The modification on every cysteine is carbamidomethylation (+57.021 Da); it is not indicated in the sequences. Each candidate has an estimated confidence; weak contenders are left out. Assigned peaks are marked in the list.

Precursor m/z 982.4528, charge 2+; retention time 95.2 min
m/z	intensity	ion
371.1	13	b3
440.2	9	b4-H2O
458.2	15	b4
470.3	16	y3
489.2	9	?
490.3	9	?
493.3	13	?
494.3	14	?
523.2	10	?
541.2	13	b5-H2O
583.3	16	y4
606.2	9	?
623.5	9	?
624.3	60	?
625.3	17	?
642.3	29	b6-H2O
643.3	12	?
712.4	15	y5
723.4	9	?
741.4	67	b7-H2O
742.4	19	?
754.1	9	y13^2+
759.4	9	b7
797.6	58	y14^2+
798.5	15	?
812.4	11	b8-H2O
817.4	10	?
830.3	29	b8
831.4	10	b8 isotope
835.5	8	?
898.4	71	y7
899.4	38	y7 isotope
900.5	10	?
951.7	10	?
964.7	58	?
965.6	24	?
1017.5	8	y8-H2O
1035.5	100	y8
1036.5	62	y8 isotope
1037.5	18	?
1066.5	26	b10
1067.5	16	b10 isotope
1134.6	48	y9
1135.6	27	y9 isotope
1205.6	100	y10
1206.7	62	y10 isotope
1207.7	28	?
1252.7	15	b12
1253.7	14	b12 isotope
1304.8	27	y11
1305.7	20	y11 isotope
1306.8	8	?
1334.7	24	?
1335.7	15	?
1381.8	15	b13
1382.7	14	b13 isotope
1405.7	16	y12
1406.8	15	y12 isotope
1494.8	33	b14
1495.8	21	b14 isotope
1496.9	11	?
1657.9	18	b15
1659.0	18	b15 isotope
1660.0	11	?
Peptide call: (fo)-NLDSTTVAVHGEEIYCK
How sure: very likely, 85%
Elemental formula: C83H130N22O31S
Explained intensity: 72%
Cleavages seen: 12 of 16
Protein match: Cysteine and glycine-rich protein 1 (CSRP1, P21291)
Residues: 43-59
Species: Homo sapiens
Measured neutral mass: 1962.891 Da
Order not fixed by the main ion series: N1-D3, G11-E12, C16-K17

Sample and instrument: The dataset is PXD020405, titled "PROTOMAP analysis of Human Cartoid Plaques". Species: Homo sapiens. Conditions of this sample: material: carotid atherosclerotic plaque tissue; clinical group: carotid atherosclerosis; method: SDS-PAGE in-gel tryptic digest, label-free LC-MS/MS; fraction: gel band 21. The proteins had been digested by trypsin. For these spectra the fragmentation method was CID. Fragment tolerance: 0.5 m/z.